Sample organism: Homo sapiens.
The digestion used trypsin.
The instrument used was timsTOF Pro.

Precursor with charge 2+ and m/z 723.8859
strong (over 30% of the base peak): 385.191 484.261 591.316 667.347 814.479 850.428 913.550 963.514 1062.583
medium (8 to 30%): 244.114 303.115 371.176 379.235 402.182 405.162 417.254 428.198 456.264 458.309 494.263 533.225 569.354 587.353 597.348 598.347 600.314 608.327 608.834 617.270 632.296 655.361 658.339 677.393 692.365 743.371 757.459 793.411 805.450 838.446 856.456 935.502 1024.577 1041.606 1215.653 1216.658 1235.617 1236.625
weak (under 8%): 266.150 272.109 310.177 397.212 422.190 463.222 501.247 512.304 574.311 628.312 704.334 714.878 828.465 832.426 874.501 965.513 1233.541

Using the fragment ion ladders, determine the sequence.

In neutral form, the 2+ precursor at m/z 723.8859 has a mass of 1445.757 Da.

y ladder as read from the C-terminus, with water plus a proton (19.018) as the base:
y2 310.177: +291.159 = maybe K + Y; order not shown
y3 397.212: +87.035 = S
y4 494.263: +97.051 = P
y5 591.316: +97.053 = P
y6 692.365: +101.049 = T
y7 793.411: +101.046 = T
y8 850.428: +57.017 = G
y9 963.514: +113.086 = L/I
y10 1062.583: +99.069 = V
y11 1236.625: +174.042 = C(+71.04)
From: last y ion; to: whole peptide (MH+); difference: 210.14 = maybe L/I + P; order not shown

b fragments, read from the N-terminus, starting with one proton (1.007):
b(n) 385.191: +384.184 = an unassigned stretch
b(n) 484.261: +99.070 = V
b(n) 597.348: +113.087 = L/I
b(n) 856.456: +259.108 = maybe M + Q; order not shown

So far the sequence reads [210.14 Da]C[+71.0371]VLGTTPPS[291.159 Da], with masses in place of the unread parts. I and L are not distinguished.

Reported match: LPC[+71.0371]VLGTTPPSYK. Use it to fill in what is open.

The gap of 210.14 is LP, calculated 210.137.
The gap of 291.159 is YK, calculated 291.158.
The peptide's calculated mass is 1445.759 Da.

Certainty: 0.99
Peak assignments:
ion	m/z
int(PC[+71.0371]-CO)	244.11
int(PC[+71.0371])	272.11
y2	310.18
int(PC[+71.0371]V)	371.18
b3	385.19
y3	397.21
a4	456.26
b4	484.26
y4	494.26
a5	569.35
y5	591.32
b5	597.35
y12-H2O 2+	658.34
y12 2+	667.35
y6	692.37
prec-H2O 2+	714.88
y7	793.41
a8	828.47
y8-H2O	832.43
b8-H2O	838.45
y8	850.43
b8	856.46
b9-H2O	935.50
y9	963.51
y10	1062.58
y11	1236.63